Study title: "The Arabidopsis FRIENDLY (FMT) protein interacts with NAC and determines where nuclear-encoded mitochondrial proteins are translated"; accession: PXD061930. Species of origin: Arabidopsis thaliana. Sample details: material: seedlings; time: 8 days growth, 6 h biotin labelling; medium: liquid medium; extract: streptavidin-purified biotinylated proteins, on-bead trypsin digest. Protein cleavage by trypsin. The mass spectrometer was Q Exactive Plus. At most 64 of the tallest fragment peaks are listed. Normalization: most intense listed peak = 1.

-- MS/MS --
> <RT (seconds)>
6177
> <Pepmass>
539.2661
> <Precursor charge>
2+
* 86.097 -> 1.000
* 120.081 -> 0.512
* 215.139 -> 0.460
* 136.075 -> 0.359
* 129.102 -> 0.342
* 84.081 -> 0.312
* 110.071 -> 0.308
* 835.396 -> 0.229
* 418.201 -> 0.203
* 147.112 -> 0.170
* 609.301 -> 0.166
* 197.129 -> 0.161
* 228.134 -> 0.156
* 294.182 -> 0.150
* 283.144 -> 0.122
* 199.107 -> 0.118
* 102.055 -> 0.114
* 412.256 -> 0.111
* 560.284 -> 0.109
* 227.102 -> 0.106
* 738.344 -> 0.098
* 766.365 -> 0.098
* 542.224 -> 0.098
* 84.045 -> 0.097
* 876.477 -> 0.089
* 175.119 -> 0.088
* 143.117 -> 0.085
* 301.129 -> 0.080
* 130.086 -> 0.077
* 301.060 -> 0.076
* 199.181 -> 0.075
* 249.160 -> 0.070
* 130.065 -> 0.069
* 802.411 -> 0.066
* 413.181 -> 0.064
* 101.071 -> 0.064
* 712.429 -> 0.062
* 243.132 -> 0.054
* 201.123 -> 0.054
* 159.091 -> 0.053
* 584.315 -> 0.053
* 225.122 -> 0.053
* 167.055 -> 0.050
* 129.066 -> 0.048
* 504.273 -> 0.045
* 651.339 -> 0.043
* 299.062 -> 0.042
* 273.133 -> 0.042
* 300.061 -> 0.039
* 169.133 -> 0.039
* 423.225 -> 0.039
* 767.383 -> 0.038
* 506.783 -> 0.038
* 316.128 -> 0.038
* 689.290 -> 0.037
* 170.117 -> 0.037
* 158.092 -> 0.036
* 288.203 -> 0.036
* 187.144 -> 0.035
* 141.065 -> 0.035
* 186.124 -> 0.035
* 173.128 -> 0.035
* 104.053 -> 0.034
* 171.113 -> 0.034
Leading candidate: ELPEWEFK (prob. 99%)
Modifications: none; Theoretical neutral mass: 1076.5179 Da; Matched intensity: 60%; Cleavages seen: 6 of 7; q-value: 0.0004; Measured neutral mass: 1076.518 Da; Order taken from the database: E1-L2
Ion assignments:
- 147.112: y1
- 294.182: y2
- 423.225: y3
- 609.301: y4
- 738.344: y5
- 835.396: y6
- 418.201: y6++
- 243.132: b2
- 129.102: y1-H2O
- 130.086: y1-NH3
- 225.122: b2-H2O
- 102.055: a1
- 215.139: a2
- 199.107: internal PE-CO
- 227.102: internal PE
- 316.128: internal EW
- 413.181: internal PEW
- 542.224: internal PEWE
- 689.290: internal PEWEF
- 84.045: Imm-E-H2O
- 84.081: Imm-K-NH3
- 86.097: Imm-L/I
- 120.081: Imm-F
- 159.091: Imm-W